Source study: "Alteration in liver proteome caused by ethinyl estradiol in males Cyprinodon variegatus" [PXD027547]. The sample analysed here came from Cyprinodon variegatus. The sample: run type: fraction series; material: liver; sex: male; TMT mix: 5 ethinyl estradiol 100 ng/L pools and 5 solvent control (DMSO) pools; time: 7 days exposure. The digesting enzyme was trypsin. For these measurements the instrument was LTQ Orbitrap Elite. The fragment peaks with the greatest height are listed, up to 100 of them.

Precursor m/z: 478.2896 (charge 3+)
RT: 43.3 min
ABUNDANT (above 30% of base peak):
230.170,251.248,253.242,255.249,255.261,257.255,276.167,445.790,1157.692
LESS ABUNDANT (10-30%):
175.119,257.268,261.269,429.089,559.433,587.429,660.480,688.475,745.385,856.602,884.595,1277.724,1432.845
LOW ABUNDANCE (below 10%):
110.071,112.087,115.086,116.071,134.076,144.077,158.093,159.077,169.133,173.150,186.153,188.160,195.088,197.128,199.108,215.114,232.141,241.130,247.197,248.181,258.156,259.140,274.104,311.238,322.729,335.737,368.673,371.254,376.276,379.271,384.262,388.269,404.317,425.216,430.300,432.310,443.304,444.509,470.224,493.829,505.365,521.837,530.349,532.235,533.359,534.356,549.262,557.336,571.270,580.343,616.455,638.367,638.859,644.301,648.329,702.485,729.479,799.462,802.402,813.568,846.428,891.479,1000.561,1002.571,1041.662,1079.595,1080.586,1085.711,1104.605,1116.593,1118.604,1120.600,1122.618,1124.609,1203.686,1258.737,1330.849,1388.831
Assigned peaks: y1 at 175.119; y2 at 276.167; y5 at 549.262; y6 at 648.329; y7 at 745.385; y8 at 846.428; b1 at 587.429; b2 at 688.475; b4 at 884.595; b6^2 at 521.837; b7 at 1157.692; b8 at 1258.737; y1-17 at 158.093; y2-18 at 258.156; y2-17 at 259.140; y5-17 at 532.235; b2-18^2 at 335.737; b3-18^2 at 384.262; a1 at 559.433; a2 at 660.480; a4 at 856.602; precursor at 1432.845; int. TGD at 274.104; int. PVTGD at 470.224; int. PVTGDT at 571.270; Imm-R-17 at 112.087; cleaved tag at 230.170
Top hit: (tmt)-K(tmt)TPVTGDTR
Probability: 99%
PTMs: a TMT 6/10/11-plex tag on the N-terminus and a TMT 6/10/11-plex tag on K1
Calculated monoisotopic mass: 1431.8451 Da
Share of listed intensity explained: 35%
Bonds covered: 7 of 8
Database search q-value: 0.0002
From protein: Ras-related protein Rap-1b (A0A3Q2DF15)
Order not shown by the fragments: T5-G6